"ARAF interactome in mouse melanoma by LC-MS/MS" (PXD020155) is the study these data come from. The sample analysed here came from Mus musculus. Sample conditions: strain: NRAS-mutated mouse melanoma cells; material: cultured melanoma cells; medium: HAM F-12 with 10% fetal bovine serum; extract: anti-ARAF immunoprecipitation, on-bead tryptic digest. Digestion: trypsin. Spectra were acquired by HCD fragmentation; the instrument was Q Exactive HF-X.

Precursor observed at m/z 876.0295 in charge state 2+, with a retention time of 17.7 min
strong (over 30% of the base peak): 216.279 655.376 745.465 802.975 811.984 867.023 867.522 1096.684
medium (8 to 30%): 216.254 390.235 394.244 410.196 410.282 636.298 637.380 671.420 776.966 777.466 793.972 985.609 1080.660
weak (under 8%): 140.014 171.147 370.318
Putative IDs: {"VVSTKRPVTKPPAKDK": 0.90}
Formula: C78H139N23O22; Theoretical neutral mass: 1750.0465 Da; Precursor mass error: -1.2 ppm; From protein: HECT domain E3 ubiquitin protein ligase 4 (Hectd4, E9Q2E4); Protein's organism: Mus musculus
Fragment annotation: 171.147 a2+, 390.235 y3+, 394.244 KPPA internal, 637.380 b12-NH3++, 655.376 y6+, 671.420 b6+, 745.465 b14++, 776.966 y14++, 793.972 b15-H2O++, 802.975 b15++, 867.023 precursor-H2O++, 867.522 precursor-NH3++, 1096.684 b10+